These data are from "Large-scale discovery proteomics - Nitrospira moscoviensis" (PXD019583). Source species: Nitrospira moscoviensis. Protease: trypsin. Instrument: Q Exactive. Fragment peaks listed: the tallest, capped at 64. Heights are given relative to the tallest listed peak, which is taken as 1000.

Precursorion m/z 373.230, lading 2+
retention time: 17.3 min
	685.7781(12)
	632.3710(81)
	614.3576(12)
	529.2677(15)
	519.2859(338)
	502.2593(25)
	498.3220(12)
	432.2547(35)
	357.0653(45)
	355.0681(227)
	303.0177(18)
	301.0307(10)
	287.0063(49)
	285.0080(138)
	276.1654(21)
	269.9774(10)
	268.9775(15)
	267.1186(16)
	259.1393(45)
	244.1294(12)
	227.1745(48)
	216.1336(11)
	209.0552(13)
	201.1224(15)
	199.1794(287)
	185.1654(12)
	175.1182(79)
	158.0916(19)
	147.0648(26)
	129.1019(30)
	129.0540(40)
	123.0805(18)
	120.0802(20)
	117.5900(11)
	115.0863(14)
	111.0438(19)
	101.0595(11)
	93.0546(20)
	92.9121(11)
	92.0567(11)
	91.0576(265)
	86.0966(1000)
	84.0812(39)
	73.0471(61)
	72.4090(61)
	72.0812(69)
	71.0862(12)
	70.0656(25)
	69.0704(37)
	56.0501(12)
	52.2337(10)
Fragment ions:
imm V: 72.0812
imm L/I: 86.0966
y1-NH3: 158.0916
y1: 175.1182
a2: 199.1794
int(LS): 201.1224
b2: 227.1745
int(SGV): 244.1294
y2-NH3: 259.1393
y2: 276.1654
y4: 432.2547
y5-NH3: 502.2593
y5: 519.2859
y6-H2O: 614.3576
y6: 632.3710
Best hit: ILSGVTR (99%)
Chemical formula: C32H60N10O10
Backbone bonds with an ion: 5 of 6
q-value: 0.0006
From protein: D-alanine aminotransferase (dat, A0A0K2GIU1)
Residues: 211-217
Taxon: Nitrospira moscoviensis
Observed mass: 744.445 Da
Residues whose order the peaks leave open: G4-V5